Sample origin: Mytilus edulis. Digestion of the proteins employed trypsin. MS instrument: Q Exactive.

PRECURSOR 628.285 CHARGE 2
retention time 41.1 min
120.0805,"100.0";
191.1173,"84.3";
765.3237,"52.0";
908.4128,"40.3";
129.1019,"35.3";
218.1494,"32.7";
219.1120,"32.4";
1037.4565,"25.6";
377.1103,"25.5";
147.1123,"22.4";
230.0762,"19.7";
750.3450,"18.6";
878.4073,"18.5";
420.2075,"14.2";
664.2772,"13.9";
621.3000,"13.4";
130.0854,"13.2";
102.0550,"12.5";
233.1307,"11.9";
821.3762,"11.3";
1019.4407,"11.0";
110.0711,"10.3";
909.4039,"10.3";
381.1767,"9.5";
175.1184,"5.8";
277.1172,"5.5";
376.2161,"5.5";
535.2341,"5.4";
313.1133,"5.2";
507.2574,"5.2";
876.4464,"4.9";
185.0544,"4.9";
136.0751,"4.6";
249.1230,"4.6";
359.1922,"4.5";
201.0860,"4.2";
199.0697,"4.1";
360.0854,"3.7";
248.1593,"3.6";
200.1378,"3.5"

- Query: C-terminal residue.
  Lysine, K.

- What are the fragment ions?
  imm E: 102.06
imm F: 120.08
y1-H2O: 129.10
y1-NH3: 130.09
y1: 147.11
a2: 191.12
internal AE: 201.09
b2: 219.11
y2: 248.16
internal FE-CO: 249.12
internal FE: 277.12
y3-NH3: 359.19
y3: 376.22
y4: 507.26
y5: 621.30
y6: 750.35
y7: 821.38
y8: 908.41
y9-H2O: 1019.44
y9: 1037.46

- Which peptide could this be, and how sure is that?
  AFESAENMQTK
Certainty: very strong, 99%
Other contenders: none found
Likely also present: DNM(ox)ITEDSDAK/2 at m/z 627.76, with y2 218.15, b2 230.08, b3 377.11, y4 420.21, y5 535.23, y6 664.28, y7 765.32, y8 878.41